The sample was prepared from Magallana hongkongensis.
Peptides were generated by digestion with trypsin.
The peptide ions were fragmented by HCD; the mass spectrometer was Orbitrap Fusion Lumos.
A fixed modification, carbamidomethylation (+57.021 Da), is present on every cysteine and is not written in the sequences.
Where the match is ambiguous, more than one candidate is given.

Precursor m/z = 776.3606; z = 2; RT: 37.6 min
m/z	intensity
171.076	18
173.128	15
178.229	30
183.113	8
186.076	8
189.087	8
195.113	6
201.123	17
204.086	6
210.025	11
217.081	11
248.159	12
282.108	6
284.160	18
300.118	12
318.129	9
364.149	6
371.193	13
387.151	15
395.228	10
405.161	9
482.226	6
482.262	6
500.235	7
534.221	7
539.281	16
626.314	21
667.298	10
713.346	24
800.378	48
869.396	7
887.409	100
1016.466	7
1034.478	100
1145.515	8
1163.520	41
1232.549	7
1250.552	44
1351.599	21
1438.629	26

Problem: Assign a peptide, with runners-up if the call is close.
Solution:
1. ISTSEFSSSSGSFTK: confident, 99%

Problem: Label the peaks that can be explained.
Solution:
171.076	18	internal ST-H2O
173.128	15	a2
178.229	30	?
183.113	8	b2-H2O
186.076	8	?
189.087	8	internal ST
195.113	6	?
201.123	17	b2
204.086	6	?
210.025	11	?
217.081	11	internal SE
248.159	12	y2
282.108	6	?
284.160	18	b3-H2O
300.118	12	internal TSE-H2O
318.129	9	internal TSE
364.149	6	internal SEF
371.193	13	b4-H2O
387.151	15	?
395.228	10	y3
405.161	9	internal STSE
482.226	6	?
482.262	6	y4
500.235	7	b5-H2O
534.221	7	?
539.281	16	y5
626.314	21	y6
667.298	10	y13-H2O 2+
713.346	24	y7
800.378	48	y8
869.396	7	y9-H2O
887.409	100	y9
1016.466	7	y10-H2O
1034.478	100	y10
1145.515	8	y11-H2O
1163.520	41	y11
1232.549	7	y12-H2O
1250.552	44	y12
1351.599	21	y13
1438.629	26	y14

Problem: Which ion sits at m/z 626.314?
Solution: At m/z 626.314 the ion is y6, which denotes the last 6 residues (SGSFTK), charge 1+.

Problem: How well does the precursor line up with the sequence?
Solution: Expected m/z 776.3623; deviation -2.2 ppm.